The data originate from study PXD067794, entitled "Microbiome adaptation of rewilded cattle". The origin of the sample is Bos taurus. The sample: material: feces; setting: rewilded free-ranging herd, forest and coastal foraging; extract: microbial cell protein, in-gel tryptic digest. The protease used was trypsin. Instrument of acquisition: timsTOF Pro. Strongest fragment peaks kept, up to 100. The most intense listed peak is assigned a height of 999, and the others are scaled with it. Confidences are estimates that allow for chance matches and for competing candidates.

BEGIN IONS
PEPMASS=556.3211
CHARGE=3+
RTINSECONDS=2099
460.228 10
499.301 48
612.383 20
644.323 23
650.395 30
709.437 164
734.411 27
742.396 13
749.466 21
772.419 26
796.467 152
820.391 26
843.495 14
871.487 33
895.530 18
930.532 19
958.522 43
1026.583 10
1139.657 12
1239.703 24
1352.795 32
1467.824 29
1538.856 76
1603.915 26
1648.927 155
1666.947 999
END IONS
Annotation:
precursor	1666.947
y6	709.437
y7	796.467
y14	1538.856
y4	499.301
b9	958.522
b8	871.487
y12	1352.795
y13	1467.824
y13(2+)	734.411
b7	772.419
y11	1239.703
b6	644.323
y5	612.383
a9	930.532
y8	895.530
a8	843.495
Proposed sequence: KADITDKVSPINLPR - secure
Chemical formula: C73H127N21O23; Monoisotopic mass: 1665.9414 Da; Error: +0.1 ppm; Cleavages seen: 10 of 14; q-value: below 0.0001